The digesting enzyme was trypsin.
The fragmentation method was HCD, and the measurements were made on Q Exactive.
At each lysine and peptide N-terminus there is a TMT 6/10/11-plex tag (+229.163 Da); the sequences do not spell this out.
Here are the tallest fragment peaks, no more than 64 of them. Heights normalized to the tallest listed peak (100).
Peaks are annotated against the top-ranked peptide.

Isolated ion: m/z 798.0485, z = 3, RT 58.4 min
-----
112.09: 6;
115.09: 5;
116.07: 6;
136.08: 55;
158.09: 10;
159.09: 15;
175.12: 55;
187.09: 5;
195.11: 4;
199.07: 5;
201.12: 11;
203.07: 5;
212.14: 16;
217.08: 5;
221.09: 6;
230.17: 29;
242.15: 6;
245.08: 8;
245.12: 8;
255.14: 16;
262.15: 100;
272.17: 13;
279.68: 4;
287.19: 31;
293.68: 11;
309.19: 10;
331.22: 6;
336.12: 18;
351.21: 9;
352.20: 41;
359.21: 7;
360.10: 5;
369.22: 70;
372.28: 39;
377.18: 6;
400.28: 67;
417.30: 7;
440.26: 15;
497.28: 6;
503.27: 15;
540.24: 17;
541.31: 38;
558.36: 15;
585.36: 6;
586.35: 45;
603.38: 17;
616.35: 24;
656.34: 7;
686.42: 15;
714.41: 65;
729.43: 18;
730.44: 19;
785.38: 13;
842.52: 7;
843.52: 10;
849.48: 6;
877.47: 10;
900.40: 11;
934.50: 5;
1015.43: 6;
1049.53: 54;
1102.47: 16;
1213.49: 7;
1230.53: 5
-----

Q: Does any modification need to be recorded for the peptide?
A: No reportable modification.

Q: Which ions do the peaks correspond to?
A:
- 175.12: y1
- 272.17: y2
- 369.22: y3
- 440.26: y4
- 541.31: y5
- 656.34: y6
- 785.38: y7
- 900.40: y8
- 1015.43: y9
- 1102.47: y10
- 1230.53: y11
- 287.19: b1
- 400.28: b2
- 586.35: b3
- 714.41: b4
- 877.47: b5
- 934.50: b6
- 1049.53: b7
- 158.09: y1-NH3
- 255.14: y2-NH3
- 351.21: y3-H2O
- 352.20: y3-NH3
- 262.15: y5-H2O++
- 1213.49: y11-NH3
- 372.28: a2
- 558.36: a3
- 686.42: a4
- 849.48: a5
- 195.11: internal-PP
- 199.07: internal-DT-H2O
- 203.07: internal-SD
- 217.08: internal-DT
- 221.09: internal-YG
- 242.15: internal-IQ
- 245.08: internal-DE
- 336.12: internal-YGD
- 360.10: internal-DDE
- 112.09: imm. R-NH3
- 136.08: imm. Y
- 159.09: imm. W
- 230.17: cleaved tag

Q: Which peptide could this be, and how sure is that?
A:
#1 GIWQYGDIQSDDEDTAPPR (prob. 0.99)

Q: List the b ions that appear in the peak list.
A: b1, b2, b3, b4, b5, b6 and b7.

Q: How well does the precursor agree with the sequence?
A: Error +2.3 ppm vs. calculated m/z 798.0467.

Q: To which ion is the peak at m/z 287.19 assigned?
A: It is b1 at m/z 287.19: the first residue (G), charge 1+.

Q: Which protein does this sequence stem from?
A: Translin-1 (KIW84_051820, A0A9D5AE82, Pisum sativum), residues 1094 to 1112; it is shared, with other genes numbering 3.